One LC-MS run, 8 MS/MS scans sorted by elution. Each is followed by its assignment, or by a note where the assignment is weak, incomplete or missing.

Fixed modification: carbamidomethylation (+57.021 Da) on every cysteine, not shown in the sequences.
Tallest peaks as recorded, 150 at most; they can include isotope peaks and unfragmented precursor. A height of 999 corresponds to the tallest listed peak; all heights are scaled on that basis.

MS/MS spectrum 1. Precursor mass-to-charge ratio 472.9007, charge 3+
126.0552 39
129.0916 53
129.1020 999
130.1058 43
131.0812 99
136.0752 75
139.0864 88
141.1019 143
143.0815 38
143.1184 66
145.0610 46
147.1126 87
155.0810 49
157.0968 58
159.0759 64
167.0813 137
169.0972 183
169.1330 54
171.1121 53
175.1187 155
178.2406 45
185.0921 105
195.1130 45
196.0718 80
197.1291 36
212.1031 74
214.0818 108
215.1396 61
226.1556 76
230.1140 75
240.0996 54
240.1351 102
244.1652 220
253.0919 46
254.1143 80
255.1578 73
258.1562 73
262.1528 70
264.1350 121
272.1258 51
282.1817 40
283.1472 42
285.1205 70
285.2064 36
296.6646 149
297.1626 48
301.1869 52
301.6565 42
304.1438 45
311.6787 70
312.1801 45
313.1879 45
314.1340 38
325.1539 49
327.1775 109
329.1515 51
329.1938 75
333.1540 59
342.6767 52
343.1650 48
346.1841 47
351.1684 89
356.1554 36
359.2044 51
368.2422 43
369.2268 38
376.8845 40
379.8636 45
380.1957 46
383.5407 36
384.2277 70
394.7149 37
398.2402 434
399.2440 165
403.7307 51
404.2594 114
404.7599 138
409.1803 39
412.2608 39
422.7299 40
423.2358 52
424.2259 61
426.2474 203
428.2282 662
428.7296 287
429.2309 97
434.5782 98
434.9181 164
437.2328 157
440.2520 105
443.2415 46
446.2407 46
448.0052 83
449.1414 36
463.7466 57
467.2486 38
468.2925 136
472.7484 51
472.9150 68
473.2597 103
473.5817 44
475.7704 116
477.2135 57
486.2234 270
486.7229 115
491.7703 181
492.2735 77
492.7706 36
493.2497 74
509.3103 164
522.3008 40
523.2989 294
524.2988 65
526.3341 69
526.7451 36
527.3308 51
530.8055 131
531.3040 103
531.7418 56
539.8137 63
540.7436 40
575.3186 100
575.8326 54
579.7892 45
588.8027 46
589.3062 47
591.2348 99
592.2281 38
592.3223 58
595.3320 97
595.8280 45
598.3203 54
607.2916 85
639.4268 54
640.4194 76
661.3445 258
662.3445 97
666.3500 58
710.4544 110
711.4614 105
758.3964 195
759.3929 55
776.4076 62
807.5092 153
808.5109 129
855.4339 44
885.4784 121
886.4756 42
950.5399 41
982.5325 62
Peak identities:
175.1187,y1 +R
262.1528,y2 +S
359.2044,y3 +P
394.7149,y7^2+
885.4784,y8 +P
443.2415,y8^2+
982.5325,y9 +P
491.7703,y9^2+
171.1121,b2 +AV
240.1351,b3-98
143.1184,a2
492.2735,y9^2+ iso1
492.7706,y9^2+ iso2
886.4756,y8 iso1
Peptide matches:
1. AVS(ph)PPPTAEKPSR [probable, 90%]
Mods: phosphorylation on S3; Protein match: DNA polymerase lambda (Poll, Q9QXE2); Protein's organism: Mus musculus

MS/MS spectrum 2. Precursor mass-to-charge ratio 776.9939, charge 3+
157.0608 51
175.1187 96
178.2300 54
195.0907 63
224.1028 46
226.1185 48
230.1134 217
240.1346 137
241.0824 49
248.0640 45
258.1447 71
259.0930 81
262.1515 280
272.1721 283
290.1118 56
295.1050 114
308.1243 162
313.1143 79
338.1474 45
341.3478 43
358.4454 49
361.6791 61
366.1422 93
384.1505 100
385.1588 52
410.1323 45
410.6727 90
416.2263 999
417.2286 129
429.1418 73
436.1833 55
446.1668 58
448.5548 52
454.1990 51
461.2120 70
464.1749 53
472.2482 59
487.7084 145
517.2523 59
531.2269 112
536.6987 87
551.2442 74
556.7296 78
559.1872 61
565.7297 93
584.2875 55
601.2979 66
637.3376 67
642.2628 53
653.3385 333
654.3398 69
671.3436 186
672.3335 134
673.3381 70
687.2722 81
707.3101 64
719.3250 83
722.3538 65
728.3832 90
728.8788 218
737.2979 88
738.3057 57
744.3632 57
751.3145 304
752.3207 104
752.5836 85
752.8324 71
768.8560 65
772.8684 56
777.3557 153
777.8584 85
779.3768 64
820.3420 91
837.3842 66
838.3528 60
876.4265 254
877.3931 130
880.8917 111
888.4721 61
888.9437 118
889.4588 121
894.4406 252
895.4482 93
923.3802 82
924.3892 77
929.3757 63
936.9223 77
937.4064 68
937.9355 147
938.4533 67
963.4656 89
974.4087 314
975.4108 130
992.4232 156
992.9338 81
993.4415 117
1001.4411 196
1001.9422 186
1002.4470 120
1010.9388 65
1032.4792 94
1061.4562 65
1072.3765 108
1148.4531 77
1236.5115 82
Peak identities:
175.1187,y1 +R
262.1515,y2 +S
551.2442,y5 +SSD
737.2979,y7 +GE
923.3802,y9 +GE
1236.5115,y12 +PSE
929.3757,y17^2+
230.1134,b2 +TQ
472.2482,b4 +EI
936.9223,y18-98^2+
1001.4411,y19-98^2+
738.3057,y7 iso1
924.3892,y9 iso1
1001.9422,y19-98^2+ iso1
1002.4470,y19-98^2+ iso2
Peptide matches:
1. TQEISRPNS(ph)PSEGEGESSDSR [favoured, 80%]
2. TQEIS(ph)RPNSPSEGEGESSDSR [outside chance, 5%]
The doubt is over which residue is modified.
Protein match: Arginine-glutamic acid dipeptide repeats protein (Rere, Q80TZ9); Protein's organism: Mus musculus

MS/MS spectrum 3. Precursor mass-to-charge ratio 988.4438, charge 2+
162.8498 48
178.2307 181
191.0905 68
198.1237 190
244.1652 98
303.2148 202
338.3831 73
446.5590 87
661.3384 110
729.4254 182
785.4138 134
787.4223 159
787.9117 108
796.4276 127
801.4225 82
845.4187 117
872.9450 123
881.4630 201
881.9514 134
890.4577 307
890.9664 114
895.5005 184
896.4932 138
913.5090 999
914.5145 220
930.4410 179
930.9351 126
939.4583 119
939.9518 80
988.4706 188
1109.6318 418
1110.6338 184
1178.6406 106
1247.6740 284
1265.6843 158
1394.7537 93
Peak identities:
303.2148,y2 +RK
729.4254,y6
913.5090,y8 +PS
1109.6318,y10 +PV
895.5005,y8-18
1178.6406,y11-98
1265.6843,y12-98
1394.7537,y13-98
845.4187,y15-98^2+
939.4583,p-98^2+
914.5145,y8 iso1
939.9518,p-98^2+ iso1
1110.6338,y10 iso1
Peptide matches:
1. TSS(ph)KESS(ph)PVPSPTLDRK [favoured, 70%]
2. TS(ph)SKESS(ph)PVPSPTLDRK [outside chance, 15%]
3. T(ph)SSKESS(ph)PVPSPTLDRK [outside chance, 5%]
The doubt is over which residue is modified.
Protein match: Spectrin beta chain, non-erythrocytic 1 (Sptbn1, Q62261); Protein's organism: Mus musculus

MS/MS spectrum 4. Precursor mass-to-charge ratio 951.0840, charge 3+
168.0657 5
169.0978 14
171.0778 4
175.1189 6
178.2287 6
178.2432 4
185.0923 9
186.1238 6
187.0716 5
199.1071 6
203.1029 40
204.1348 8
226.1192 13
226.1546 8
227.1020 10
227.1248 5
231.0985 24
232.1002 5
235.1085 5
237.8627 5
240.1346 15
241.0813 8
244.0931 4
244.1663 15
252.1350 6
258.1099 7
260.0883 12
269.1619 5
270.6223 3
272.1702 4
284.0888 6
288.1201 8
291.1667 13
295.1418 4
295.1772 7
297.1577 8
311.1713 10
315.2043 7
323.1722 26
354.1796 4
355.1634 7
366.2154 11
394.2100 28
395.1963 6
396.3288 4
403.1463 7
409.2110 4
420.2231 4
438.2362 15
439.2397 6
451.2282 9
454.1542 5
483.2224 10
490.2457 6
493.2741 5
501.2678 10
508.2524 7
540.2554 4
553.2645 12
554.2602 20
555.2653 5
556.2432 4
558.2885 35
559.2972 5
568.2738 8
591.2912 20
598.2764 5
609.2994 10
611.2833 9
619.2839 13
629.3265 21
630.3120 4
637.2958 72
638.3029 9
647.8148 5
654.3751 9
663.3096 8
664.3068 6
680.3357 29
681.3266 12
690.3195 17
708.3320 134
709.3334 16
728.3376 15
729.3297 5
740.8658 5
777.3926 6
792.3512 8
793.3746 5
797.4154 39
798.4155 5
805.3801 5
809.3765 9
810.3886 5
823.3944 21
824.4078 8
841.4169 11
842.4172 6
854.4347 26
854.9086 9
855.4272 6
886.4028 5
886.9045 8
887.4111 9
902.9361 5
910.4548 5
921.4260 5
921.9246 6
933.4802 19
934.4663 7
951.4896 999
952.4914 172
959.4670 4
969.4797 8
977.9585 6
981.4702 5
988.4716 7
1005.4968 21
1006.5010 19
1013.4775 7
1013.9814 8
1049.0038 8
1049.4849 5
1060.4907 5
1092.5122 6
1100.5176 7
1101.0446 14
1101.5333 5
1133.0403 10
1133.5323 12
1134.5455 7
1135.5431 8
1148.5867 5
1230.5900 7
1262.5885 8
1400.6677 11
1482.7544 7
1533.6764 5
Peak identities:
204.1348,y2 +GK
291.1667,y3 +S
438.2362,y4 +F
553.2645,y5 +D
681.3266,y6 +Q
809.3765,y7 +Q
1005.4968,y9 +PV
1262.5885,y11 +QE
886.4028,y15^2+
231.0985,b2 +TE
288.1201,b3 +G
403.1463,b4 +D
186.1238,y2-18
420.2231,y4-18
663.3096,y6-18
792.3512,y7-17
988.4716,y9-17
203.1029,a2
232.1002,b2 iso1
439.2397,y4 iso1
664.3068,y6-18 iso1
886.9045,y15^2+ iso1
887.4111,y15^2+ iso2
1006.5010,y9 iso1
Peptide matches:
1. TEGDSPAAALS(ph)PQM(ox)HQEPVQQDFSGK [uncertain, 55%]
2. TEGDS(ph)PAAALSPQM(ox)HQEPVQQDFSGK [outside chance, 35%]
The doubt is over which residue is modified.
Protein match: Ankyrin-2 (Ank2, Q8C8R3); Protein's organism: Mus musculus

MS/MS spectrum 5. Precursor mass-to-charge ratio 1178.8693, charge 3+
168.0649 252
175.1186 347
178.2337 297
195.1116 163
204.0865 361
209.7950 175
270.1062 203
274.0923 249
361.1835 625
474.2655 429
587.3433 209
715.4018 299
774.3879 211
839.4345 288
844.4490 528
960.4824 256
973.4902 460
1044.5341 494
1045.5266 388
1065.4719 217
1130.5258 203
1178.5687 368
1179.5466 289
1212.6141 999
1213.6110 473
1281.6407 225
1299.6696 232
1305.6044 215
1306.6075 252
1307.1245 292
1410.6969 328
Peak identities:
175.1186,y1 +R
361.1835,y3 +GE
474.2655,y4 +L
587.3433,y5 +L
715.4018,y6 +Q
844.4490,y7 +E
973.4902,y8 +E
1044.5341,y9 +A
1212.6141,y11 +PA
1281.6407,y12-98
1410.6969,y13-98
270.1062,int. DGP
1213.6110,y11 iso1
Peptide matches:
1. VDGPDVALKDSDQVAQSDGEES(ph)PAAEEQLLGER [favoured, 75%]
2. VDGPDVALKDS(ph)DQVAQSDGEESPAAEEQLLGER [outside chance, 5%]
3. VDGPDVALKDSDQVAQS(ph)DGEESPAAEEQLLGER [outside chance, 5%]
The doubt is over which residue is modified.
Protein match: Protein transport protein Sec31A (Sec31a, Q3UPL0); Protein's organism: Mus musculus

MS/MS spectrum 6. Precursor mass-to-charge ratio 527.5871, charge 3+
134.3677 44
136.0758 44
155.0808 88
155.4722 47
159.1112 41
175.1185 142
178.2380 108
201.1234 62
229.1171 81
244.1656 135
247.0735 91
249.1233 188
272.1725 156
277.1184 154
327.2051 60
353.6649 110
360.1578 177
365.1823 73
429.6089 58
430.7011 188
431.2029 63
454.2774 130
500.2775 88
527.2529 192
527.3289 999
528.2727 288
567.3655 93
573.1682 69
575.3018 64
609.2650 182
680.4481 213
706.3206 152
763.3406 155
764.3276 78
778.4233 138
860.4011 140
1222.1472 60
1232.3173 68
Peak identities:
244.1656,y2 +PK
609.2650,y5 +PST(ph)
706.3206,y6 +P
353.6649,y6^2+
763.3406,y7 +G
860.4011,y8 +P
430.7011,y8^2+
229.1171,b2 +ID
360.1578,b3 +M
327.2051,y3-98
201.1234,a2
431.2029,y8^2+ iso1
Peptide matches:
1. IDMIFTPGPPST(ph)PK [probable, 95%]
Mods: phosphorylation on T12; Protein match: Potassium voltage-gated channel subfamily KQT member 3 (Kcnq3, Q8K3F6); Protein's organism: Mus musculus

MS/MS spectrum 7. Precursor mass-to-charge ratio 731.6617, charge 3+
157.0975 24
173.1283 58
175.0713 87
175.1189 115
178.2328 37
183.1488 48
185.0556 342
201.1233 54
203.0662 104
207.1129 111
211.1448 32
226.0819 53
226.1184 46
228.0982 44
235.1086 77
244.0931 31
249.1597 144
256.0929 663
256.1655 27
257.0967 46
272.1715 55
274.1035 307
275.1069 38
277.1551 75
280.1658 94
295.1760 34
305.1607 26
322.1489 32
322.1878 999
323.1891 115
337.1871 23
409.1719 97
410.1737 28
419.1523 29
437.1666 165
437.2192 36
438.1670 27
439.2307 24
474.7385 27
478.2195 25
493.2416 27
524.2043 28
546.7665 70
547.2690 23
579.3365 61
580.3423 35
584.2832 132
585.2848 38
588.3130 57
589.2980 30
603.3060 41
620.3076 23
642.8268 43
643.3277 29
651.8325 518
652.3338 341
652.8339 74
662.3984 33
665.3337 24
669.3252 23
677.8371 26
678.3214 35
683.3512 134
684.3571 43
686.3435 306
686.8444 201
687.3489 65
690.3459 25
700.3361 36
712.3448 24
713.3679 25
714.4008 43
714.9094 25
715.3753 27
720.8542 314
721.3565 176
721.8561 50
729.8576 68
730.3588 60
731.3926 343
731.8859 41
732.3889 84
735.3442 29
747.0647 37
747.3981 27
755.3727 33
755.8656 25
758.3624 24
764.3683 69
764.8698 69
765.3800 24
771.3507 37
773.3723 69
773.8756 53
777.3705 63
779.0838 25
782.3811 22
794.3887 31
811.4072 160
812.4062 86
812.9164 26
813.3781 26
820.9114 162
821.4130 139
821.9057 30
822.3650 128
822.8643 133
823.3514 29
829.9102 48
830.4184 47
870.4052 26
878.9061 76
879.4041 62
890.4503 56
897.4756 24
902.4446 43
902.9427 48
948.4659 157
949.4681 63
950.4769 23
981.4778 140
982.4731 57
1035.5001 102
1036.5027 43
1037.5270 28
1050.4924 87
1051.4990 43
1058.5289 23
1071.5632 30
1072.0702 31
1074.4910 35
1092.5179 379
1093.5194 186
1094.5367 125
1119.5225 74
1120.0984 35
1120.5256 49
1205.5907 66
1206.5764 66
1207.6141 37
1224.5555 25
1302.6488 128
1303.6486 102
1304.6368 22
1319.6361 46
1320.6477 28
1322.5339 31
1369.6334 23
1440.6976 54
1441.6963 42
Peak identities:
175.1189,y1 +R
322.1878,y2 +F
437.2192,y3 +D
584.2832,y4 +F
683.3512,y5 +V
811.4072,y6 +Q
948.4659,y7 +H
474.7385,y7^2+
1035.5001,y8 +S
1092.5179,y9 +G
546.7665,y9^2+
603.3060,y10^2+ +L
1302.6488,y11 +P
651.8325,y11^2+
822.3650,y14^2+ +SSS(ph)
878.9061,y15^2+ +I
203.0662,b2 +DS
274.1035,b3 +A
437.1666,b4 +Y
305.1607,y2-17
665.3337,y5-18
794.3887,y6-17
642.8268,y11-18^2+
686.3435,y12-98^2+
729.8576,y13-98^2+
773.3723,y14-98^2+
185.0556,b2-18
256.0929,b3-18
419.1523,b4-18
175.0713,a2
409.1719,a4
173.1283,int. IS-28
183.1488,int. PL-28
201.1233,int. IS
207.1129,int. AY-28
211.1448,int. PL
235.1086,int. AY
249.1597,int. YI-28
277.1551,int. YI
410.1737,int. FDF
257.0967,b3-18 iso1
275.1069,b3 iso1
323.1891,y2 iso1
438.1670,b4 iso1
547.2690,y9^2+ iso1
585.2848,y4 iso1
643.3277,y11-18^2+ iso1
652.3338,y11^2+ iso1
652.8339,y11^2+ iso2
684.3571,y5 iso1
686.8444,y12-98^2+ iso1
687.3489,y12-98^2+ iso2
730.3588,y13-98^2+ iso1
773.8756,y14-98^2+ iso1
812.4062,y6 iso1
822.8643,y14^2+ iso1
879.4041,y15^2+ iso1
949.4681,y7 iso1
950.4769,y7 iso2
1036.5027,y8 iso1
1093.5194,y9 iso1
1303.6486,y11 iso1
Peptide matches:
1. DSAYISSS(ph)PLGSHQVFDFR [secure, 98%]
Mods: phosphorylation on S8; Protein match: Protein TANC2 (Tanc2, A2A690); Protein's organism: Mus musculus

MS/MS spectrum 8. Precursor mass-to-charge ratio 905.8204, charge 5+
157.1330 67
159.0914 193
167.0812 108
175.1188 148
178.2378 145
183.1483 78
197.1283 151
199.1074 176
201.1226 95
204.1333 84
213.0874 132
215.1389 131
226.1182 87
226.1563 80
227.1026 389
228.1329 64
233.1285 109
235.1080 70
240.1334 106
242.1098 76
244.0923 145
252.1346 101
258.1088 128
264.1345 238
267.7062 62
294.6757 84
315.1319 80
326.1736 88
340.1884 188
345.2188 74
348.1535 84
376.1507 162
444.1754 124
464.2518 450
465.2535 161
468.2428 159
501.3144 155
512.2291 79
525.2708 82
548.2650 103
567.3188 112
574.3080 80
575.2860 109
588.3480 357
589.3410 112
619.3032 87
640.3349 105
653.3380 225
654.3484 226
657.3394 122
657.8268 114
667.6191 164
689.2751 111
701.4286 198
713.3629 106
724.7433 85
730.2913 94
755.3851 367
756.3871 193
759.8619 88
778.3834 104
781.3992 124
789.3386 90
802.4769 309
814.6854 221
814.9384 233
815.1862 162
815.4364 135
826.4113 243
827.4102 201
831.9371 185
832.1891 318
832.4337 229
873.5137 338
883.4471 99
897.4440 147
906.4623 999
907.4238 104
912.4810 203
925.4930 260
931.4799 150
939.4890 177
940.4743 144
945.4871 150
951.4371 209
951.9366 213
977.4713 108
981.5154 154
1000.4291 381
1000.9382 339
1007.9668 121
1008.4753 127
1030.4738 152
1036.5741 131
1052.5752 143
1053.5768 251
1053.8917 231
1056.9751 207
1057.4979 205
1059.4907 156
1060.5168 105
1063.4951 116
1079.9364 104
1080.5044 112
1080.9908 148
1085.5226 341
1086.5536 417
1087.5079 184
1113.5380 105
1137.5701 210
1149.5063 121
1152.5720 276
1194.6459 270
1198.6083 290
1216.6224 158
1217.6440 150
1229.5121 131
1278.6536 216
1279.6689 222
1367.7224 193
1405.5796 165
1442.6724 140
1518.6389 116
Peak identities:
204.1333,y2 +GK
464.2518,y4 +PY
755.3851,y6 +YQ
826.4113,y7 +A
939.4890,y8 +I
1052.5752,y9 +I
1278.6536,y11 +PE
215.1389,b2 +IT
1442.6724,b12
575.2860,y5-17
197.1283,b2-18
1063.4951,b19-17^2+
465.2535,y4 iso1
756.3871,y6 iso1
827.4102,y7 iso1
Peptide matches:
1. ITDFGMCKENVFPGSTTRTFCGTPDY(ph)IAPEIIAYQPYGK [outside chance, 35%]
2. ITDFGMCKENVFPGSTTRTFCGT(ph)PDYIAPEIIAYQPYGK [outside chance, 10%]
3. ITDFGMCKENVFPGS(ph)TTRTFCGTPDYIAPEIIAYQPYGK [outside chance, 5%]
The doubt is over which residue is modified.

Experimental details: Organism(s): Mus musculus. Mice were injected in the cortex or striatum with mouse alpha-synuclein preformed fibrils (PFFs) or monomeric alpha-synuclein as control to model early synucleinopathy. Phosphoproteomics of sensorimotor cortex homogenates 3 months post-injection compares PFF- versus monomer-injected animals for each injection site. Sample details: strain: C57; material: sensorimotor cortex homogenate; treatment: alpha-synuclein preformed fibrils; time: 3 months post-injection; extract: phosphopeptide enrichment (PolyMAC). The proteins were cleaved with trypsin. Note that the data were acquired on Orbitrap Fusion Lumos with HCD fragmentation.